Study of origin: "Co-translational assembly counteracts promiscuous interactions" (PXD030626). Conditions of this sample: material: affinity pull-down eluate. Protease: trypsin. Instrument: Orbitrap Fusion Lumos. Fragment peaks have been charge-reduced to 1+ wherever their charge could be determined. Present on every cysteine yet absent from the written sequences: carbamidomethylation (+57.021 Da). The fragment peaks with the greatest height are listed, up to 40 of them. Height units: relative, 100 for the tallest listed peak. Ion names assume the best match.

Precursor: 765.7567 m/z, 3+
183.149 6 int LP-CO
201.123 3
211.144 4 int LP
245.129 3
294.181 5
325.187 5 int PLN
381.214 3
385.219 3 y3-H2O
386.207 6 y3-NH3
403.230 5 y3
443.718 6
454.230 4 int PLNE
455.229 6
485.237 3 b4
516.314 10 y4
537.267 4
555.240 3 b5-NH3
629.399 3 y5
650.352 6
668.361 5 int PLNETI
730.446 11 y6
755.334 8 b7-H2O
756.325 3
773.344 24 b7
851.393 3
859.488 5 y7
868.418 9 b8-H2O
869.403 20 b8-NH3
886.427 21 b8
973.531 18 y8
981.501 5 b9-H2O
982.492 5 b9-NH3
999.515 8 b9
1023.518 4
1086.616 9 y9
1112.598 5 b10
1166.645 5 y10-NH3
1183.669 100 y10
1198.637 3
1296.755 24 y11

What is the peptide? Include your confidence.
QQLDSSNLILPLNETILQQK
Match confidence: 99%

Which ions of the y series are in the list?
y3, y4, y5, y6, y7, y8, y9, y10 and y11.

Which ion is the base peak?
The annotation at m/z 1183.669 is y10, which stands for the last 10 residues (PLNETILQQK), charge 1+.